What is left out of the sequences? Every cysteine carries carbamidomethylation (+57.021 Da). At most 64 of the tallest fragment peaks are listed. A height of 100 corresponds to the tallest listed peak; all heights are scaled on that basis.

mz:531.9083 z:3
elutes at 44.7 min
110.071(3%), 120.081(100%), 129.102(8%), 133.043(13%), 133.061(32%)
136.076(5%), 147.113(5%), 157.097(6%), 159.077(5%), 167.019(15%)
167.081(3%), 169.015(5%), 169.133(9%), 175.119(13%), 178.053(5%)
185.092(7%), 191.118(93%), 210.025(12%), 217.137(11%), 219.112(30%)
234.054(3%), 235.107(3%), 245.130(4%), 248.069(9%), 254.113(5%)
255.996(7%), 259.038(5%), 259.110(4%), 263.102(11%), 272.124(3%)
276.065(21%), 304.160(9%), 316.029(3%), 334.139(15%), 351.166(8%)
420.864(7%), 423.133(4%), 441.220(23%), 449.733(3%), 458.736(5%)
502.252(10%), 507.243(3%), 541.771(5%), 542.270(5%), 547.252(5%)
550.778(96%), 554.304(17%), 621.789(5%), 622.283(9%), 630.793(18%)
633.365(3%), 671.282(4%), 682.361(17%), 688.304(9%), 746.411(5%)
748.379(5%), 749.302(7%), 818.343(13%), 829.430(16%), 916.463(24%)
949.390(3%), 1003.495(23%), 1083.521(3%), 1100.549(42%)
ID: AFDCPSSFQIHER
Posterior probability: 99%
Modifications: only the fixed ones
Calculated monoisotopic mass: 1592.7042 Da
Precursor mass error: -0.7 ppm
Share of listed intensity explained: 79%
Backbone bonds with an ion: 11 of 12
Stretches of unproven order: A1-F2
Assigned peaks:
110.071(3%) imm(H), 120.081(100%) imm(F), 129.102(8%) ?, 133.043(13%) imm(C(cam)), 133.061(32%) ?
136.076(5%) ?, 147.113(5%) ?, 157.097(6%) internal-PS-CO, 159.077(5%) ?, 167.019(15%) ?
167.081(3%) internal-PS-H2O, 169.015(5%) ?, 169.133(9%) ?, 175.119(13%) y1, 178.053(5%) ?
185.092(7%) internal-PS, 191.118(93%) a2, 210.025(12%) ?, 217.137(11%) ?, 219.112(30%) b2
234.054(3%) ?, 235.107(3%) internal-SF, 245.130(4%) ?, 248.069(9%) internal-DC-CO, 254.113(5%) internal-PSS-H2O
255.996(7%) ?, 259.038(5%) ?, 259.110(4%) ?, 263.102(11%) internal-FD, 272.124(3%) internal-PSS
276.065(21%) internal-DC, 304.160(9%) y2, 316.029(3%) ?, 334.139(15%) b3, 351.166(8%) ?
420.864(7%) y10(3+), 423.133(4%) internal-FDC, 441.220(23%) y3, 449.733(3%) y7-H2O(2+), 458.736(5%) y7(2+)
502.252(10%) y8(2+), 507.243(3%) ?, 541.771(5%) y9-H2O(2+), 542.270(5%) y9-NH3(2+), 547.252(5%) internal-PSSFQ
550.778(96%) y9(2+), 554.304(17%) y4, 621.789(5%) y10-H2O(2+), 622.283(9%) y10-NH3(2+), 630.793(18%) y10(2+)
633.365(3%) ?, 671.282(4%) ?, 682.361(17%) y5, 688.304(9%) y11(2+), 746.411(5%) ?
748.379(5%) ?, 749.302(7%) ?, 818.343(13%) ?, 829.430(16%) y6, 916.463(24%) y7
949.390(3%) ?, 1003.495(23%) y8, 1083.521(3%) y9-NH3, 1100.549(42%) y9

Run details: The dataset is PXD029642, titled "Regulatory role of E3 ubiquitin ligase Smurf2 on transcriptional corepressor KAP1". Source species: Homo sapiens. The study asks how the E3 ubiquitin ligase SMURF2 binds, ubiquitinates and regulates the transcriptional corepressor KAP1. FLAG-KAP1 was co-expressed in HEK293T cells with wild-type SMURF2, catalytically inactive SMURF2 (CG) or an empty MYC vector. FLAG-KAP1 complexes were immunoprecipitated and analysed by mass spectrometry to define the KAP1 interactome and its ubiquitination. Sample details: strain: HEK293T; material: cells; genotype: FLAG-KAP1 overexpression. Digestion enzyme: trypsin. Spectra from Q Exactive, fragmentation method HCD.